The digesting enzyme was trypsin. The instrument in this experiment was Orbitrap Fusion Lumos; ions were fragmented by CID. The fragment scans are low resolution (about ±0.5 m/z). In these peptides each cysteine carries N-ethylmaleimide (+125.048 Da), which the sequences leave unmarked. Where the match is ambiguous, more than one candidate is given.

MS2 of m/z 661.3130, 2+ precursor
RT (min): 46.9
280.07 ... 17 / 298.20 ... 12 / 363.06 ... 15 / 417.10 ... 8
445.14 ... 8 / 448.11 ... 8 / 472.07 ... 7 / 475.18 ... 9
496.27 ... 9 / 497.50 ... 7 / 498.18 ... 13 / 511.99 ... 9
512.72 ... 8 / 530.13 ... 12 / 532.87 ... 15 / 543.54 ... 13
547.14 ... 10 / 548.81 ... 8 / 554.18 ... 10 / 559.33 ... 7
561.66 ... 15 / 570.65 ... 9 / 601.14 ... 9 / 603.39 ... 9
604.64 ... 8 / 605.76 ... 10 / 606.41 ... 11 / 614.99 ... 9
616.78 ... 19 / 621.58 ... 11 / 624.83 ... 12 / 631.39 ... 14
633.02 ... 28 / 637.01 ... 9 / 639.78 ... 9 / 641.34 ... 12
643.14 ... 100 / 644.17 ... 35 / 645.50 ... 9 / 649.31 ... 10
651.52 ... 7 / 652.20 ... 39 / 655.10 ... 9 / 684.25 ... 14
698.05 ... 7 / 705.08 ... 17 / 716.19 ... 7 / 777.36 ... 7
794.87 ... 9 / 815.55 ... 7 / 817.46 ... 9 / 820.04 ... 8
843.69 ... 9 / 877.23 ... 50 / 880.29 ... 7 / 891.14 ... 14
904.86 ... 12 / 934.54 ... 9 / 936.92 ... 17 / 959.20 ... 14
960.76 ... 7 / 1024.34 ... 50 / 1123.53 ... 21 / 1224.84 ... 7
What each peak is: 363.06 (y(3)); 606.41 (y(5)); 705.08 (y(6)); 877.23 (y(8)); 1024.34 (y(9)); 512.72 (y(9)^2+); 1123.53 (y(10)); 298.20 (b(3)); 445.14 (b(4)); 716.19 (b(7)); 959.20 (b(9)); 280.07 (b(3)-H2O); 698.05 (b(7)-H2O); 417.10 (a(4)); 652.20 (p-H2O^2+)
Call: PTVFGDVQDGMR
Reliability: very strong
Formula: C56H88N16O19S
Calculated monoisotopic mass: 1320.6132 Da
Error: -1.4 ppm
Matched intensity: 31%
Bonds covered: 6 of 11
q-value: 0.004
Organism: Mus musculus
Neutral mass: 1320.611 Da